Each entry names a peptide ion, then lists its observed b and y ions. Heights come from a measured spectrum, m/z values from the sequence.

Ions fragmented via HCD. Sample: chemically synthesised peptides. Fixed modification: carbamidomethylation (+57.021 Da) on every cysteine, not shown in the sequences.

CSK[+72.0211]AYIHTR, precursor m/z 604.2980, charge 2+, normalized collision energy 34
175.1190 90 y1
276.1666 13 y2
413.2256 47 y3
524.2827 8 y8^2
526.3096 44 y4
689.3729 72 y5
760.4100 100 y6
960.5261 37 y7
1047.5582 17 y8

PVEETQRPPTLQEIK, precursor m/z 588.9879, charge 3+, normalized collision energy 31
147.1128 100 y1
197.1284 51 b2
260.1969 50 y2
326.1711 10 b3
389.2395 5 y3
420.7141 8 b7^2
455.2137 12 b4
517.2980 2 y4
541.3218 4 y9^2
568.2908 13 b10^2
605.3511 2 y10^2
624.8328 6 b11^2
655.8750 24 y11^2
688.8621 4 b12^2
720.3963 14 y12^2
753.3834 4 b13^2
784.9175 99 y13^2
828.4825 2 y7
834.4518 66 y14^2
840.4210 4 b7
925.5353 17 y8
1034.5265 1 b9

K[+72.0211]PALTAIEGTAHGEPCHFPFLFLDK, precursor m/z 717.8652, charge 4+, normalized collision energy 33
147.1128 26 y1
262.1397 17 y2
298.1761 17 b2
369.2133 34 b3
375.2238 9 y3
440.2524 9 y7^2
482.2973 12 b4
522.2922 15 y4
582.3160 4 y9^2
583.3450 3 b5
631.8406 2 b12^2
654.3821 15 b6
710.8577 3 y11^2
724.8726 19 b14^2
767.4662 7 b7
773.3990 3 b15^2
782.4447 9 y6
879.4974 100 y7
896.5088 5 b8
986.9724 4 y17^2
1026.5659 21 y8
1108.0356 3 y19^2
1448.7380 4 b14

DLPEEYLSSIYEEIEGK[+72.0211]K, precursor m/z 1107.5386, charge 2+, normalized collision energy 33
147.1128 19 y1
229.1183 18 b2
347.2289 38 y2
404.2504 89 y3
455.2137 10 b4
533.2930 60 y4
584.2562 20 b5
646.3770 39 y5
747.3196 23 b6
775.4196 34 y6
904.4622 34 y7
1034.4677 7 b9
1034.4858 7 b17^2
1067.5255 92 y8
1180.6096 39 y9
1267.6416 56 y10
1354.6737 100 y11
1467.7577 45 y12
1630.8210 28 y13
1759.8636 7 y14

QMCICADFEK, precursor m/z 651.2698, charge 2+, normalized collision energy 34
147.1128 29 y1
260.1064 15 b2
276.1554 18 y2
420.1370 9 b3
423.2238 35 y3
521.7203 2 y8^2
538.2507 24 y4
609.2878 29 y5
769.3185 100 y6
882.4026 37 y7
1042.4332 48 y8
1173.4738 7 y9

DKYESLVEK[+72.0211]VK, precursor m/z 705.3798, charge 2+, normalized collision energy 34
147.1128 46 y1
244.1292 62 b2
246.1812 39 y2
407.1925 37 b3
446.2973 40 y3
536.2351 19 b4
575.3399 53 y4
647.8663 7 y10^2
674.4083 33 y5
787.4924 21 y6
835.4196 5 b7
874.5244 73 y7
964.4622 8 b8
1003.5670 73 y8
1164.5782 6 b9
1166.6304 100 y9

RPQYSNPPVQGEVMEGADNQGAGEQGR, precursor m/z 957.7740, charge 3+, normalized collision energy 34
175.1190 13 y1
232.1404 17 y2
254.1611 5 b2
360.1990 19 y3
422.2090 14 b7^2
470.7354 7 b8^2
489.2416 7 y4
520.2696 7 b9^2
545.2831 4 b4
546.2631 33 y5
617.3002 10 y6
632.3151 7 b5
674.3217 51 y7
746.3580 100 b6
802.3802 15 y8
843.4108 9 b7
916.4232 30 y9
1031.4501 28 y10
1039.5320 31 b9
1102.4872 18 y11
1159.5087 70 y12
1288.5513 30 y13
1419.5917 33 y14
1518.6602 9 y15

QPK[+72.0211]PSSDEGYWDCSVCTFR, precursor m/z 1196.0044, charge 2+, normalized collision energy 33
175.1190 100 y1
226.1186 17 b2
322.1874 36 y2
423.2350 27 y3
426.2347 90 b3
1044.4237 68 y8
1694.6573 40 y13

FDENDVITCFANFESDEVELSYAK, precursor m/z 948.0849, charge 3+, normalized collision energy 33
147.1128 22 y1
218.1499 28 y2
263.1026 24 b2
381.2133 33 y3
392.1452 13 b3
468.2453 72 y4
506.1881 9 b4
581.3293 37 y5
621.2151 36 b5
710.3719 52 y6
720.2835 33 b6
809.4404 39 y7
833.3676 21 b7
934.4153 4 b8
938.4829 24 y8
1053.5099 31 y9
1094.4459 8 b9
1140.5419 100 y10
1241.5143 4 b10
1269.5845 72 y11
1416.6530 32 y12
1530.6958 21 y13
1601.7329 11 y14
1748.8014 6 y15